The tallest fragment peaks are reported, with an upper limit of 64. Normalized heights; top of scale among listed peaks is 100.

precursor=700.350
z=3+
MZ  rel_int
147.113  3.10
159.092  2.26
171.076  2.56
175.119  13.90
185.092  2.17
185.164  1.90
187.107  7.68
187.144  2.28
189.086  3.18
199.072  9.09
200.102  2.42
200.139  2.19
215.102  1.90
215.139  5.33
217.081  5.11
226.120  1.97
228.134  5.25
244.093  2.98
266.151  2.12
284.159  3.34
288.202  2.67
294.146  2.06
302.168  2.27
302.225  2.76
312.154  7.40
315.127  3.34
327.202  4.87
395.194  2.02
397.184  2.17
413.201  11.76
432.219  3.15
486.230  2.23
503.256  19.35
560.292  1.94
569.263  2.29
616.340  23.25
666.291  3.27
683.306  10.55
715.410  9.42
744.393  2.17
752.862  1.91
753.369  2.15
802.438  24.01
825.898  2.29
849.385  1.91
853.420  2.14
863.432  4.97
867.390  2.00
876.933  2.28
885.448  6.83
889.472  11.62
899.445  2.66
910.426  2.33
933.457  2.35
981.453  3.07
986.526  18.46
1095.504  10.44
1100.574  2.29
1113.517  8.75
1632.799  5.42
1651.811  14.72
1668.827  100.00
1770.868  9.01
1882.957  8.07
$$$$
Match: ESLTPGREENPSSVLAQER
Conf.: secure, 99%
PTMs: none; Matched intensity: 80%; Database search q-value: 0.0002; Species: Homo sapiens
Labelled peaks: 175.119 -> y1, 185.092 -> internal PS, 187.107 -> internal SV, 187.144 -> internal LT-CO, 189.086 -> a2, 199.072 -> b2-H2O, 200.102 -> internal AQ, 215.139 -> internal LT, 217.081 -> b2, 244.093 -> internal EN, 302.168 -> a3, 312.154 -> b3-H2O, 413.201 -> b4-H2O, 432.219 -> y3, 486.230 -> y4-NH3, 503.256 -> y4, 569.263 -> internal PGREE, 616.340 -> y5, 683.306 -> internal PGREEN, 715.410 -> y6, 802.438 -> y7, 825.898 -> b16-NH3++, 876.933 -> y16-NH3++, 885.448 -> y16++, 889.472 -> y8, 981.453 -> b9-H2O, 986.526 -> y9, 1095.504 -> b10-H2O, 1100.574 -> y10, 1113.517 -> b10, 1651.811 -> y15-NH3, 1668.827 -> y15, 1882.957 -> y17

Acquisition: Species sampled: Homo sapiens. The sample: material: cells; extract: streptavidin pull-down of biotinylated proteins. The digesting enzyme was trypsin. Analysis was carried out on Q Exactive HF. Fragments with a clear isotope pattern were recalculated as singly charged ions.